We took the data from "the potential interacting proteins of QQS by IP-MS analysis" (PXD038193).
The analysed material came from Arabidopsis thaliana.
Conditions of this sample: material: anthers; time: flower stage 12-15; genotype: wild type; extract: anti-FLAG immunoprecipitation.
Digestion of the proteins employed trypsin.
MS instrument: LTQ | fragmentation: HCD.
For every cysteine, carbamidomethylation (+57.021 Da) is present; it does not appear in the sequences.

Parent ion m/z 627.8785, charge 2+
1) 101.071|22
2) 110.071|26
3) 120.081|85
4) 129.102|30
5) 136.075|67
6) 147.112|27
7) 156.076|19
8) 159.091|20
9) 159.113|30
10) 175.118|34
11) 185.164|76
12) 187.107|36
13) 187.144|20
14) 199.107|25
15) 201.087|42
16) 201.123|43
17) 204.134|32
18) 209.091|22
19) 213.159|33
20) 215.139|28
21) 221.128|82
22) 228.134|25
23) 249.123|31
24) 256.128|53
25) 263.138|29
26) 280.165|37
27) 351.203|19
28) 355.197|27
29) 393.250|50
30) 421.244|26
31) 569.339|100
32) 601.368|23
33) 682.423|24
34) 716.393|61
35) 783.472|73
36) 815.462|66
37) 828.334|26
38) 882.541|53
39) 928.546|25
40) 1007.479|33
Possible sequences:
- VSSVVTLPSLPR | 90%
Mods: none
Elemental formula: C56H99N15O17
Theoretical neutral mass: 1253.7343 Da
Error: +6.5 ppm
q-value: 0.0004
Labelled peaks:
175.118: y1 +R
569.339: y5
682.423: y6 +L
882.541: y8 +VT
187.107: b2 +VS
256.128: b3-18
355.197: b4-18
159.113: a2
Looks chimeric with: EPVIVDLNGLGK, 2+, precursor 627.36. Ions: y1 147.112, y2 204.134, y6 601.368, y7 716.393, y8 815.462, y9 928.546